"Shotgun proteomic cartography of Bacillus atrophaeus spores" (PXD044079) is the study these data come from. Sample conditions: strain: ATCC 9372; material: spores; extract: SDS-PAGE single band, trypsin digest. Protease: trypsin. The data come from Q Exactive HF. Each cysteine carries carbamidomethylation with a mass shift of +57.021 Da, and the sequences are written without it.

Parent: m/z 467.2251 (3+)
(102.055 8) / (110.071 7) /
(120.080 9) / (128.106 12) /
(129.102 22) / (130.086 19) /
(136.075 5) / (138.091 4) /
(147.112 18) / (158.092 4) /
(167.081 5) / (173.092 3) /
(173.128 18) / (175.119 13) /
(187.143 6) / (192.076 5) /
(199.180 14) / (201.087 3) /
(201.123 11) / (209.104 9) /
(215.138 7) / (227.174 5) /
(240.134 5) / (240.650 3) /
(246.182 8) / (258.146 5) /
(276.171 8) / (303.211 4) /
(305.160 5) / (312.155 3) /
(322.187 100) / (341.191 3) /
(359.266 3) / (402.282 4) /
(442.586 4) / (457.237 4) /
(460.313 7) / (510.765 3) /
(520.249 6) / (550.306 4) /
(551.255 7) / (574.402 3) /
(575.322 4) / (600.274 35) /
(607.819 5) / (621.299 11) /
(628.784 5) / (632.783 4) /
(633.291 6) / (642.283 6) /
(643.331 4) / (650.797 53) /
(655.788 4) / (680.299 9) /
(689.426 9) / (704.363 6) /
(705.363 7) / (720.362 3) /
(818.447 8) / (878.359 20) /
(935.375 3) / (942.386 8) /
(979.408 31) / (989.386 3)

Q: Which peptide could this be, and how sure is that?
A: VTTRFDENDFR, 99%

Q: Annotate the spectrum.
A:
ion	m/z
immonium E	102.055
immonium F	120.080
y1-NH3	158.092
a2	173.128
y1	175.119
b2	201.123
y2-NH3	305.160
y2	322.187
int TRFD	520.249
y4	551.255
y9 2+	600.274
y10-NH3 2+	642.283
y10 2+	650.797
y5	680.299
b6	720.362
y7	942.386

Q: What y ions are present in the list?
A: y1, y2, y4, y5, y7, y9 and y10.